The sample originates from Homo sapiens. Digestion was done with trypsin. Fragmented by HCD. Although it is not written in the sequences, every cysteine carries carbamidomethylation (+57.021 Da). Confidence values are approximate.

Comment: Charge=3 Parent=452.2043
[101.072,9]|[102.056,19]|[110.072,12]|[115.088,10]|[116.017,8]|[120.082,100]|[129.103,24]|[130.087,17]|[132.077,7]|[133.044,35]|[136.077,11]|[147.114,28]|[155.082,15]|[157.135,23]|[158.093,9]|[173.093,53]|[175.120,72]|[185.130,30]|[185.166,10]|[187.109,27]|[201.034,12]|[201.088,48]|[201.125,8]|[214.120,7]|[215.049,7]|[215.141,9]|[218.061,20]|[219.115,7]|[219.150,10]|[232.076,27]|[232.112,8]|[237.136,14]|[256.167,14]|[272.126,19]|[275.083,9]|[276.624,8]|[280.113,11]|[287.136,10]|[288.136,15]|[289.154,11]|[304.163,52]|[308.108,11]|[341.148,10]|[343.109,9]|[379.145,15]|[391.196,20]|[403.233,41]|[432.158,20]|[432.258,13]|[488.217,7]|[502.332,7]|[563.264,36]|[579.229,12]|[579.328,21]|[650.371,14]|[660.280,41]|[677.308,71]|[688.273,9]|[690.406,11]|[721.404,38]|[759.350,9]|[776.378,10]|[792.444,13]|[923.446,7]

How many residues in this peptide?
Residue count: 11.

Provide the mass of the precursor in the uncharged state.
It is 1353.591 Da, since (m/z − 1.00728) × 3 gives that value.

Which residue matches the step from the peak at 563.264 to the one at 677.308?
The separation is 114.044, consistent with asparagine (N) at residue mass 114.043.

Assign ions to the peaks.
y1 +R: 175.120
y2 +E: 304.163
y3 +V: 403.233
y4 +C: 563.264
y5 +N: 677.308
y6 +V: 776.378
y7 +F: 923.446
b2 +AE: 201.088
b3 +A: 272.126
b4 +C: 432.158
b5 +F: 579.229
y1-17: 158.093
y2-17: 287.136
y6-17: 759.350
b6-18: 660.280
a2: 173.093
int(VN): 214.120
int(AC): 232.076
int(NC): 275.083
int(CF-28): 280.113
int(CF): 308.108
int(ACF): 379.145
E immonium: 102.056
F immonium: 120.082
C(cam) immonium: 133.044

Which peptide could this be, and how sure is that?
AEACFVNCVER (99%)

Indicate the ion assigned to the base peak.
m/z 120.082 is assigned as F immonium, that is, the immonium ion of phenylalanine.